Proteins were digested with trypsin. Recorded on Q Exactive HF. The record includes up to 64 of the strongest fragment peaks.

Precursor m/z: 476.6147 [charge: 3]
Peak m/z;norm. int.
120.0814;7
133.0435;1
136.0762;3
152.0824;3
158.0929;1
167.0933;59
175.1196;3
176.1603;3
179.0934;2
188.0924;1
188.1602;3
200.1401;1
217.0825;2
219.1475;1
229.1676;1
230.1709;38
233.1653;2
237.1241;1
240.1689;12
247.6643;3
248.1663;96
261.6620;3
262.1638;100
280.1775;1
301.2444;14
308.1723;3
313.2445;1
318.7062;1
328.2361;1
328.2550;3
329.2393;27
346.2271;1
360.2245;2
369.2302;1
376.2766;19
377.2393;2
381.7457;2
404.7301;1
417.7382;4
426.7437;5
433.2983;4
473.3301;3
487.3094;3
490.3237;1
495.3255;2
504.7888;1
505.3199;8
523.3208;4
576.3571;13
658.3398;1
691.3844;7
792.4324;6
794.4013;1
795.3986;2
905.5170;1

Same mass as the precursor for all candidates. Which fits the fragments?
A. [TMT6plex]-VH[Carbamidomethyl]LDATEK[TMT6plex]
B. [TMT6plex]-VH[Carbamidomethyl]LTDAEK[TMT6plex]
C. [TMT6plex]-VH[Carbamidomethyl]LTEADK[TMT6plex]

Candidate B.

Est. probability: 90%
Peak assignments: internal TD = 217.0825; whole tag = 230.1709; b2 2+ = 262.1638; internal H[Carbamidomethyl]L-CO = 280.1775; a1 = 301.2444; internal H[Carbamidomethyl]L = 308.1723; b3 2+ = 318.7062; b1 = 329.2393; b4-H2O 2+ = 360.2245; b4 2+ = 369.2302; y1 = 376.2766; b5-H2O 2+ = 417.7382; b5 2+ = 426.7437; y2-H2O = 487.3094; a2 = 495.3255; y2 = 505.3199; b2 = 523.3208; y3 = 576.3571; y4 = 691.3844; y5 = 792.4324; y6 = 905.5170